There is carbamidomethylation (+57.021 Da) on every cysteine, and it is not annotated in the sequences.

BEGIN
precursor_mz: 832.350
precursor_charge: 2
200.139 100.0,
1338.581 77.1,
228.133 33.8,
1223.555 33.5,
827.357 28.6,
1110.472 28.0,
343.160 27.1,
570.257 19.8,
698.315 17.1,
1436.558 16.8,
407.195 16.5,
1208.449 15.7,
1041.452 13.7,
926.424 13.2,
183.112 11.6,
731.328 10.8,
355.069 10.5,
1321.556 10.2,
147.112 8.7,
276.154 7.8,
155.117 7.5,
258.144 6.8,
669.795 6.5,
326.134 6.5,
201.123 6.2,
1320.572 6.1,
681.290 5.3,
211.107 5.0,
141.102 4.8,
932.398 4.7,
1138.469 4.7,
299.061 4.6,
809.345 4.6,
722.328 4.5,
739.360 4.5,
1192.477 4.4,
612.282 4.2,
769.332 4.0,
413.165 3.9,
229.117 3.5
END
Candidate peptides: {"NIDLS[Phospho]DVEQYMEK": 0.99}
Mods: phosphorylation on S5; Molecular formula: C67H107N16O29PS; Theoretical neutral mass: 1662.6848 Da; Matched intensity: 85%; Neutral mass: 1662.685 Da; Stretches of unproven order: N1-I2
Fragment matches:
- y1 +K, 147.112
- y2 +E, 276.154
- y3 +M, 407.195
- y4 +Y, 570.257
- y5 +Q, 698.315
- y6 +E, 827.357
- y7 +V, 926.424
- y8 +D, 1041.452
- y9 +S[Phospho], 1208.449
- y11 +DL, 1436.558
- b2 +NI, 228.133
- b3 +D, 343.160
- y2-H2O, 258.144
- y5-NH3, 681.290
- y6-H2O, 809.345
- y9-H3PO4, 1110.472
- y10-H3PO4, 1223.555
- y10-H3PO4^2+, 612.282
- y11-H3PO4, 1338.581
- y11-H3PO4^2+, 669.795
- b2-NH3, 211.107
- b3-NH3, 326.134
- b7-H3PO4, 739.360
- a2, 200.139
- int ID-CO, 201.123
- int ID, 229.117

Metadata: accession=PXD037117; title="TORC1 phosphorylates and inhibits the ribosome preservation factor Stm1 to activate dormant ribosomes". The study's record names Saccharomyces cerevisiae and Homo sapiens. Sample details: extract: phosphopeptides (Fe(III)-IMAC enrichment). Instrument | Orbitrap Fusion Lumos.